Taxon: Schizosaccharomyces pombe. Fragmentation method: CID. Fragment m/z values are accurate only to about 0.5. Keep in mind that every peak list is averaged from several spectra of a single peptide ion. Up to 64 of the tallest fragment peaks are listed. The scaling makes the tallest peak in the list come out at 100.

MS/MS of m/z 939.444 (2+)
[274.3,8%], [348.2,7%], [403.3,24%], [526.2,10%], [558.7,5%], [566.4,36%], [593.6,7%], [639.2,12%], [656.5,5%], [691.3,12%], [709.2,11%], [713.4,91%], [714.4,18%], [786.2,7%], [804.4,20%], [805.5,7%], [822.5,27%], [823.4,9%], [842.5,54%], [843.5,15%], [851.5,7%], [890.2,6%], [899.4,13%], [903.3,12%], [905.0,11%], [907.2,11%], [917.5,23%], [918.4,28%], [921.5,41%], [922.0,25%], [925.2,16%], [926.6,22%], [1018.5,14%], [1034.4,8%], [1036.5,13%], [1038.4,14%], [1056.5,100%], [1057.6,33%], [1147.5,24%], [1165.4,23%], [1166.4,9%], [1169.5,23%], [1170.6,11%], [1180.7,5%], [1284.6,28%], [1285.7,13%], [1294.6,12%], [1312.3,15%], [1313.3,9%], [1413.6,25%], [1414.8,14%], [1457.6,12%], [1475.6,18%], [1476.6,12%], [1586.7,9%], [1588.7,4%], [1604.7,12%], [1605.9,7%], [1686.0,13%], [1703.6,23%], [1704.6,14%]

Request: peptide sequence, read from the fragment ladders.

The precursor's neutral mass is 1876.873 Da, given m/z 939.444 and charge 2+.

Here is the y series, read from the C-terminus and starting from water plus a proton (19.018):
y2 274.3: +255.3 = perhaps R + V (order unknown)
y3 403.3: +129.0 = E
y4 566.4: +163.1 = Y
y5 713.4: +147.0 = F
y6 842.5: +129.1 = E
y8 1056.5: +214.0 = perhaps D + V, or L/I + T (order unknown)
y9 1169.5: +113.0 = L/I
y10 1284.6: +115.1 = D
y11 1413.6: +129.0 = E
Gap from the last y ion to MH+: 464.3 = a stretch of undetermined residues

b ions in order from the N-terminus, measured from a proton (1.007):
b? 709.2: +708.2 = a stretch of undetermined residues
b? 822.5: +113.3 = L/I
b? 1036.5: +214.0 = perhaps D + V, or L/I + T (order unknown)
b? 1165.4: +128.9 = E
b? 1475.6: +310.2 = perhaps F + Y, or M(+15.99) + Y (order unknown)
b? 1604.7: +129.1 = E
b? 1703.6: +98.9 = V
From the final b ion to the whole peptide (MH+ minus water): 156.3 = R

Result: <464.3>EDL<214.0>EFYEVR, incomplete where a mass is shown. Mass does not tell L from I, so L stands for either.

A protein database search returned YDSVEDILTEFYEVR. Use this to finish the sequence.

464.3 Da is YDSV, whose residues add up to 464.191.
214.0 Da is LT, whose residues add up to 214.132.
Peptide mass: 1876.873 Da (calculated).

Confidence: confident, 99%
Fragment annotation: 274.3 y2, 348.2 b3-H2O, 403.3 y3, 566.4 y4, 691.3 b6-H2O, 709.2 b6, 713.4 y5, 714.4 y5 isotope, 804.4 b7-H2O, 805.5 b7-H2O isotope, 822.5 b7, 823.4 b7 isotope, 842.5 y6, 843.5 y6 isotope, 917.5 b8-H2O, 1018.5 b9-H2O, 1036.5 b9, 1038.4 y8-H2O, 1056.5 y8, 1057.6 y8 isotope, 1147.5 b10-H2O, 1165.4 b10, 1166.4 b10 isotope, 1169.5 y9, 1170.6 y9 isotope, 1284.6 y10, 1285.7 y10 isotope, 1294.6 b11-H2O, 1413.6 y11, 1457.6 b12-H2O, 1475.6 b12, 1476.6 b12 isotope, 1586.7 b13-H2O, 1604.7 b13, 1703.6 b14, 1704.6 b14 isotope